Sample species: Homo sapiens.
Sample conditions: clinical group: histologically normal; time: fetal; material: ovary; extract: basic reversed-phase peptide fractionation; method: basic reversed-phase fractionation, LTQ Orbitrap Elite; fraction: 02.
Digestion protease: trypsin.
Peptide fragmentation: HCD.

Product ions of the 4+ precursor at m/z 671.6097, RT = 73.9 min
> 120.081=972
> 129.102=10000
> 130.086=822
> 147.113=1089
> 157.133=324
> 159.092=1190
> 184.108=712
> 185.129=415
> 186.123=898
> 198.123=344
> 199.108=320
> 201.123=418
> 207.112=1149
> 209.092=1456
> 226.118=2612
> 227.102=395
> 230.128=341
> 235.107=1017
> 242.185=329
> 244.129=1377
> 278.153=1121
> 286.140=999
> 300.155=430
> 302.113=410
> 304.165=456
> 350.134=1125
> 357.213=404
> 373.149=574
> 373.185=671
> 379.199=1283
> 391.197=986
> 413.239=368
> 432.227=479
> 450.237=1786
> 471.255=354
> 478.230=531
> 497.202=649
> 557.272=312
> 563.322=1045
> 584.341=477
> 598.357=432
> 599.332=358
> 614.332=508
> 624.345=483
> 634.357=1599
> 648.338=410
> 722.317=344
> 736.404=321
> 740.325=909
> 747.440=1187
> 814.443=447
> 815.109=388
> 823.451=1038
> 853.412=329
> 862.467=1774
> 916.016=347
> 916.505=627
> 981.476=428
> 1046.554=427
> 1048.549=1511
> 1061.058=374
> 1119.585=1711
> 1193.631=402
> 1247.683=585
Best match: DKFSFDLGKGEVIKAWDIAIATMK - 0.99
Precursor error: +0.2 ppm | Share of listed intensity explained: 84% | Protein match: Peptidyl-prolyl cis-trans isomerase FKBP4 (FKBP4, Q02790) | Species: Homo sapiens | Order not fixed by the main ion series: D1-K2, F5-D6, G8-K9, G10-I13
Matched peaks:
> 120.081=972 <immonium F>
> 129.102=10000 <y1-H2O>
> 130.086=822 <y1-NH3>
> 147.113=1089 <y1>
> 157.133=324 <int(IA-CO)>
> 159.092=1190 <immonium W>
> 184.108=712 <n/a>
> 185.129=415 <int(IA)>
> 186.123=898 <int(GK)>
> 198.123=344 <n/a>
> 199.108=320 <n/a>
> 201.123=418 <n/a>
> 207.112=1149 <int(FS-CO)>
> 209.092=1456 <n/a>
> 226.118=2612 <b2-H2O>
> 227.102=395 <b2-NH3>
> 230.128=341 <n/a>
> 235.107=1017 <int(FS)>
> 242.185=329 <int(IK)>
> 244.129=1377 <b2>
> 278.153=1121 <y2>
> 286.140=999 <int(DLG)>
> 300.155=430 <int(DIA)>
> 302.113=410 <int(WD)>
> 304.165=456 <n/a>
> 350.134=1125 <int(SFD)>
> 357.213=404 <int(AIAT)>
> 373.149=574 <int(AWD)>
> 373.185=671 <b3-H2O>
> 379.199=1283 <y3>
> 391.197=986 <b3>
> 413.239=368 <int(DIAI)>
> 432.227=479 <y4-H2O>
> 450.237=1786 <y4>
> 471.255=354 <n/a>
> 478.230=531 <b4>
> 497.202=649 <int(FSFD)>
> 557.272=312 <n/a>
> 563.322=1045 <y5>
> 584.341=477 <n/a>
> 598.357=432 <n/a>
> 599.332=358 <n/a>
> 614.332=508 <n/a>
> 624.345=483 <y11++>
> 634.357=1599 <y6>
> 648.338=410 <n/a>
> 722.317=344 <b6-H2O>
> 736.404=321 <n/a>
> 740.325=909 <b6>
> 747.440=1187 <y7>
> 814.443=447 <y15-H2O++>
> 815.109=388 <n/a>
> 823.451=1038 <y15++>
> 853.412=329 <b7>
> 862.467=1774 <y8>
> 916.016=347 <y17++>
> 916.505=627 <n/a>
> 981.476=428 <n/a>
> 1046.554=427 <n/a>
> 1048.549=1511 <y9>
> 1061.058=374 <b19++>
> 1119.585=1711 <y10>
> 1193.631=402 <n/a>
> 1247.683=585 <y11>